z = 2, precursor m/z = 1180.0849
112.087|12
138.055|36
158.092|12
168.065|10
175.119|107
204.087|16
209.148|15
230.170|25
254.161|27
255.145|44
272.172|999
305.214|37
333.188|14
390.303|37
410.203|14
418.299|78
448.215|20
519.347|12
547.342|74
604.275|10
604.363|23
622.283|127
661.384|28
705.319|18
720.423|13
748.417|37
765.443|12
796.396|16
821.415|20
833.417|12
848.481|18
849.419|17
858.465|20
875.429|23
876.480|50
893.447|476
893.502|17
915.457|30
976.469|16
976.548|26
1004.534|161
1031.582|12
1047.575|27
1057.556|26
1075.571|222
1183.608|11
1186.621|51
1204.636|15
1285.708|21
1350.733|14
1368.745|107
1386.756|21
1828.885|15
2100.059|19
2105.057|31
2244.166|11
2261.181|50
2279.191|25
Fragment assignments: 175.12 y1 +R | 272.17 y2 +P | 796.40 y7 | 893.45 y8 +P | 418.30 b1 +(+304.21)-L | 547.34 b2 +E | 604.36 b3 +G | 661.38 b4 +G | 748.42 b5 +S | 876.48 b6 +Q | 1004.53 b7 +Q | 1075.57 b8 +A | 1285.71 b10 +PL | 158.09 y1-NH3 | 254.16 y2-H2O | 255.15 y2-NH3 | 875.43 y8-H2O | 1186.62 y11-H3PO4 | 858.47 b6-H2O | 1057.56 b8-H2O | 1368.75 b11-H3PO4 | 390.30 a1 | 519.35 a2 | 720.42 a5 | 848.48 a6 | 1047.58 a8 | 410.20 internal PPNT | 622.28 internal PPNTPD | 112.09 imm(R-NH3) | 305.21 tag ion
Best match: (+304.21)-LEGGSQQAPLT(+79.97)PPNTPDPR (very strong)
Modified residues: a TMTpro tag on the N-terminus and phosphorylation on T11 | Error: +0.5 ppm | Matched intensity: 84% | Backbone bonds with an ion: 13 of 18 | Protein: Myozenin-2 (MYOZ2, Q9NPC6) | Residues: 97-115 | Species: Homo sapiens | Neutral mass: 2358.155 Da

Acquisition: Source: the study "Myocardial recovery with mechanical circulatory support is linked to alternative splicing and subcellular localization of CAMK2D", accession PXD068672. This one is from Homo sapiens. Sample details: material: left ventricular myocardium. Peptides were generated by digestion with trypsin. The spectra were recorded on Q Exactive HF-X. Where isotope peaks gave a fragment's charge, it was converted to its singly charged m/z.